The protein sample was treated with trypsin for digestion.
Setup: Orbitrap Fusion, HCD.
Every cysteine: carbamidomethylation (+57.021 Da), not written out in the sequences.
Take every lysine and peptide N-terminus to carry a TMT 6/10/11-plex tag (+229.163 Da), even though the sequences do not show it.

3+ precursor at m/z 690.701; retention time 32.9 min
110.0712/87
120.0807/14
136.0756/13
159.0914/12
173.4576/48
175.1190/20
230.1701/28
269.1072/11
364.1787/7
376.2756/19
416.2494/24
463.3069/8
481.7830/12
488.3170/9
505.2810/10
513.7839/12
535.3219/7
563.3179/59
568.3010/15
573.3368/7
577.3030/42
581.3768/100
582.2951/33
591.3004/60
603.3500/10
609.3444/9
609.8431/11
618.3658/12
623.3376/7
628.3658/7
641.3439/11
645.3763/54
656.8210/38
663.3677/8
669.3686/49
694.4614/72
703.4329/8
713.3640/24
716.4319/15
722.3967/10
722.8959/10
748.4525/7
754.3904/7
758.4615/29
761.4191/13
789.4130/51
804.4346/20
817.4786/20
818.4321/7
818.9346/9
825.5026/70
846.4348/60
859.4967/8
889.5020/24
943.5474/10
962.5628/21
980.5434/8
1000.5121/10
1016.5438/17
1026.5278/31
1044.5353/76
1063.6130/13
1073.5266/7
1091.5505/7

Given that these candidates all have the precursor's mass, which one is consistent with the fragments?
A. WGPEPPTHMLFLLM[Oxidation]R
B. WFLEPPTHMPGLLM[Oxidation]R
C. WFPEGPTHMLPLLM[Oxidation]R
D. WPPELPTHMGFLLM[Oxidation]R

WFPEGPTHMLPLLM[Oxidation]R, labeled C. b and y ion matches: 3 for A, 5 for B, 16 for C and 3 for D.

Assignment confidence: 99%
Assigned peaks: 581.3768 = y5-CH4SO, 110.0712 = immonium H, 1044.5353 = b7, 694.4614 = y6-CH4SO, 825.5026 = y7-CH4SO, 591.3004 = b8(2+), 846.4348 = b5, 563.3179 = b2, 645.3763 = y5, 789.4130 = b4, 669.3686 = precursor-CH4SO(3+), 656.8210 = b9(2+), 582.2951 = b8-H2O(2+), 1026.5278 = b7-H2O, 758.4615 = y6, 230.1701 = cleaved tag, 713.3640 = b10(2+), 889.5020 = y7, 416.2494 = b1, 962.5628 = y8-CH4SO, 175.1190 = y1, 1016.5438 = a7, 120.0807 = immonium F, 1063.6130 = y9-CH4SO, 761.4191 = a4, 513.7839 = y8(2+), 159.0914 = immonium W, 481.7830 = y8-CH4SO(2+), 641.3439 = y11(2+), 609.8431 = y11-CH4SO(2+) iso1, 269.1072 = int. HM, 722.8959 = y13-CH4SO(2+) iso1, 722.3967 = y13-CH4SO(2+), 818.9346 = b12(2+) iso1, 609.3444 = y11-CH4SO(2+), 818.4321 = b12(2+), 535.3219 = a2, 754.3904 = y13(2+)